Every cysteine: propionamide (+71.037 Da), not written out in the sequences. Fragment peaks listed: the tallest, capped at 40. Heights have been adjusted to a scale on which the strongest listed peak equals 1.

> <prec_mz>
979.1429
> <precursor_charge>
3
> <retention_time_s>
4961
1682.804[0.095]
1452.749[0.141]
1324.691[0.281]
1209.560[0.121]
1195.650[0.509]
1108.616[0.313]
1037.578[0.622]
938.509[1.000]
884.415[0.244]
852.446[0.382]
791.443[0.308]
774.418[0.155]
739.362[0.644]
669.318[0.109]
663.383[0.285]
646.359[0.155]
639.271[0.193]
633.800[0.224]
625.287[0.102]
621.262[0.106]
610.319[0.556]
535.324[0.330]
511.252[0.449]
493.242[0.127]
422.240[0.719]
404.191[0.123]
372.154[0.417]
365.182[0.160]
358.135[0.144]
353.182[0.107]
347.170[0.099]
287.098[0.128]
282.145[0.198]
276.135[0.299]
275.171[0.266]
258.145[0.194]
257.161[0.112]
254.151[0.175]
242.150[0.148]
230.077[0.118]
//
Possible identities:
- (-17.03)-QYPPSTQVELQNDGAESAVFQQLFQK (near certain)
Theoretical neutral mass: 2934.4036 Da
Error: +1.1 ppm
Matched intensity: 77%
Bonds covered: 13 of 25
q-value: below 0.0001
Precursor neutral mass: 2934.407 Da
Fragment annotation: [(275.171, "y2"), (422.240, "y3"), (535.324, "y4"), (663.383, "y5"), (791.443, "y6"), (938.509, "y7"), (1037.578, "y8"), (1108.616, "y9"), (1195.650, "y10"), (1324.691, "y11"), (1452.749, "y13"), (372.154, "b3"), (884.415, "b8"), (257.161, "y2-18"), (258.145, "y2-17"), (646.359, "y5-17"), (774.418, "y6-17"), (639.271, "b6-18"), (230.077, "int(ND)"), (242.150, "int(LQ)"), (276.135, "int(FQ)"), (282.145, "int(PPS)"), (287.098, "int(NDG)"), (358.135, "int(QND)"), (404.191, "int(FQQ)"), (511.252, "int(PPSTQ)"), (610.319, "int(PPSTQV)")]

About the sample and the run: The biological source of the sample is Bos taurus. The sample: strain: German Holstein; material: kidney cortex and medulla; medium: total mixed ration, 15% crude protein. Protein digestion was performed with trypsin. The experiment used Q Exactive HF as its mass spectrometer.